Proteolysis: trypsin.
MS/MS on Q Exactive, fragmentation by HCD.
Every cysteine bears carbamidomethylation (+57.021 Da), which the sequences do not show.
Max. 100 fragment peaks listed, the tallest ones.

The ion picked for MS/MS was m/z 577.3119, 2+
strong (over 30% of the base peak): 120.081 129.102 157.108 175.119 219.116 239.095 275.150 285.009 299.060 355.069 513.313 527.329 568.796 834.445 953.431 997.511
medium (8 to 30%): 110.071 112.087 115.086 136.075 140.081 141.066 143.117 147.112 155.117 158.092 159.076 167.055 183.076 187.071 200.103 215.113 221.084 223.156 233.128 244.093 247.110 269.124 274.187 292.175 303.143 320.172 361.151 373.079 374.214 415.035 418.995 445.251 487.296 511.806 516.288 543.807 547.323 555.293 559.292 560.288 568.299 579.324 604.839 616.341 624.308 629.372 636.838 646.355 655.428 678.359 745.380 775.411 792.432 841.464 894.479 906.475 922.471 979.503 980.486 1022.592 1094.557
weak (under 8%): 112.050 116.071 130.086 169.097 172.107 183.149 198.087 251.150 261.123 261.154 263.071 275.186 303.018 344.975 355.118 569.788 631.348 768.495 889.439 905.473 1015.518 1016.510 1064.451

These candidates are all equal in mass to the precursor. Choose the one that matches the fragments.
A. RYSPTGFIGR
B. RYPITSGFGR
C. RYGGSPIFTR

Best fit: B
The b and y ions that match come to 7 for A, 9 for B and 6 for C.

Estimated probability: 0.99
Marked peaks:
| m/z | ion |
|---|---|
| 568.796 | precursor-NH3 2+ |
| 834.445 | y8 |
| 175.119 | y1 |
| 120.081 | imm. F |
| 997.511 | y9 |
| 157.108 | y1-H2O |
| 158.092 | y1-NH3 |
| 136.075 | imm. Y |
| 112.087 | imm. R-NH3 |
| 320.172 | b2 |
| 292.175 | a2 |
| 775.411 | b7 |
| 979.503 | b9 |
| 624.308 | y6 |
| 568.299 | precursor-H2O 2+ |
| 894.479 | a8 |
| 215.113 | y2-NH3 |
| 303.143 | b2-NH3 |
| 980.486 | y9-NH3 |
| 922.471 | b8 |
| 631.348 | b5 |